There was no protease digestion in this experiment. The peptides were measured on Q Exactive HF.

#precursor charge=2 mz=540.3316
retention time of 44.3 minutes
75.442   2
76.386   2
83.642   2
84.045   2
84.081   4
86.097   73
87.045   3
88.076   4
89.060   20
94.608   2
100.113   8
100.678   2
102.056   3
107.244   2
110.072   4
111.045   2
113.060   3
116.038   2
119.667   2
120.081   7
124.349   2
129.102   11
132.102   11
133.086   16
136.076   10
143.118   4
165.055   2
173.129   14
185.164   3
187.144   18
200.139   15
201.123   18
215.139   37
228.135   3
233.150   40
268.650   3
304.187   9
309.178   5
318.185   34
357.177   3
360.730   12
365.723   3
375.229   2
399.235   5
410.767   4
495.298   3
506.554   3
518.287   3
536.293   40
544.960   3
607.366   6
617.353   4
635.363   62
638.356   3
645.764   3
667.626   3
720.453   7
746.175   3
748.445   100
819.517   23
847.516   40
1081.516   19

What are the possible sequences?
EIRHVLVTL, 99%

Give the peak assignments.
132.102  y1
233.150  y2
399.235  b3
536.293  b4
268.650  b4++
635.363  b5
318.185  b5++
748.445  b6
847.516  b7
819.517  y7-H2O
518.287  b4-H2O
617.353  b5-H2O
309.178  b5-H2O++
365.723  b6-H2O++
102.056  a1
215.139  a2
607.366  a5
720.453  a6
173.129  VT-CO internal
201.123  VT internal
84.045  imm(E-H2O)
86.097  imm(L/I)
110.072  imm(H)

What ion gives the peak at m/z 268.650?
The identity of the m/z 268.650 peak is b4++: the first 4 residues (EIRH), charge 2+.

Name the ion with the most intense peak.
At m/z 748.445 the ion is b6, which denotes the first 6 residues (EIRHVL), charge 1+.

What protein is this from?
Myosin light polypeptide 6 (MYL6, P60660), residues 108 to 116.

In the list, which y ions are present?
y1 and y2.